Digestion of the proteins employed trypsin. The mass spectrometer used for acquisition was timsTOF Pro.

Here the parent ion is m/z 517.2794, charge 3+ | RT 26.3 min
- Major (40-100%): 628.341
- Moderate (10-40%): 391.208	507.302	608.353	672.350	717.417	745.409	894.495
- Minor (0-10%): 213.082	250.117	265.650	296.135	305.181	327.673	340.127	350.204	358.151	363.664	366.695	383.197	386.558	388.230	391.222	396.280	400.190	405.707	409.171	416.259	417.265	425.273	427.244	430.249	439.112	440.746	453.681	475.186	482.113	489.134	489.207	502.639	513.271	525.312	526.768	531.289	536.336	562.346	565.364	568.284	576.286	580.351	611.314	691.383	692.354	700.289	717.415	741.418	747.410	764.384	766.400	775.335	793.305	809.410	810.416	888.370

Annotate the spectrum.
b6-H2O^2 (327.673), y3 (416.259), b5-H2O (507.302), y8^2 (513.271), b5 (525.312), y4 (531.289), b6-CH4SO (608.353), y5-NH3 (611.314), y5 (628.341), b6 (672.350), y6 (741.418), b7-CH4SO (745.409), b7 (809.410)

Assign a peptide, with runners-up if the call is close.
1. GRPITM(ox)HIPDQLR [almost certain]

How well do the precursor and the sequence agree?
The m/z calculates to 517.2804, so the error is -2.0 ppm.

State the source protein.
Echinoderm microtubule-associated protein-like 2 isoform X1 (LOC113114834, A0A6P6QZ19, Carassius auratus), residues 183 to 195; it is shared, with other genes numbering 11.

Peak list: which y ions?
y3, y4, y5, y6 and y8.

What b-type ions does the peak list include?
b5, b6 and b7.